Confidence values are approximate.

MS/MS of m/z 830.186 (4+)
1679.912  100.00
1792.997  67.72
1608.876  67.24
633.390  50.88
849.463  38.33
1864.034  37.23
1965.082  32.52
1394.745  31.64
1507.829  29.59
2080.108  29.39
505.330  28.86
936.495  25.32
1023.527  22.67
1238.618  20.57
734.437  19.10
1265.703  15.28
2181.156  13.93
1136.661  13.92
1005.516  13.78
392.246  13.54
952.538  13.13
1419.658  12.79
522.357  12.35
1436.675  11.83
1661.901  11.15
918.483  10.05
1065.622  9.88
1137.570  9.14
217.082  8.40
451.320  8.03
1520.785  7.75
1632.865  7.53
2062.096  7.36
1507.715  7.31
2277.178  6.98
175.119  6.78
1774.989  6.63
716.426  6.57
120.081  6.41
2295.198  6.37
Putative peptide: [TMTpro]-SLQTDSSNTDTALATLEEALSEK[TMTpro]ER - very high, 99%
Molecular formula: C126[13C]14H235N33[15N]4O54 | Calculated mass: 3316.7131 Da | Matched intensity: 94% | Cleavages seen: 21 of 24 | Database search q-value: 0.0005 | Observed mass: 3316.715 Da | Order not fixed by the main ion series: S21-E24
What each peak is:
1679.912  100.00 y12
1792.997  67.72 y13
1608.876  67.24 y11
633.390  50.88 b3
849.463  38.33 b5
1864.034  37.23 y14
1965.082  32.52 y15
1394.745  31.64 y9
1507.829  29.59 y10
2080.108  29.39 y16
505.330  28.86 b2
936.495  25.32 b6
1023.527  22.67 b7
1238.618  20.57 b9
734.437  19.10 b4
1265.703  15.28 y8
2181.156  13.93 y17
1136.661  13.92 y7
1005.516  13.78 b7-18
392.246  13.54 b1
952.538  13.13 y5
1419.658  12.79 unknown
522.357  12.35 unknown
1436.675  11.83 b11-18
1661.901  11.15 y12-18
918.483  10.05 b6-18
1065.622  9.88 y6
1137.570  9.14 b8
217.082  8.40 internal TD
451.320  8.03 unknown
1520.785  7.75 unknown
1632.865  7.53 unknown
2062.096  7.36 y16-18
1507.715  7.31 b12-18
2277.178  6.98 y18-18
175.119  6.78 y1
1774.989  6.63 y13-18
716.426  6.57 b4-18
120.081  6.41 unknown
2295.198  6.37 y18

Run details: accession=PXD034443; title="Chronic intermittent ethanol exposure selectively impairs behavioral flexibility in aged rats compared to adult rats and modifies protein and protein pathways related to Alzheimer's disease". In terms of species, the sample is from Rattus norvegicus. Experimental condition: material: hippocampus; time: aged (70 weeks old at start); tmt mix: ethanol gavage and water gavage rats; fraction: 19. Peptides were generated by digestion with trypsin. Acquired on Q Exactive HF.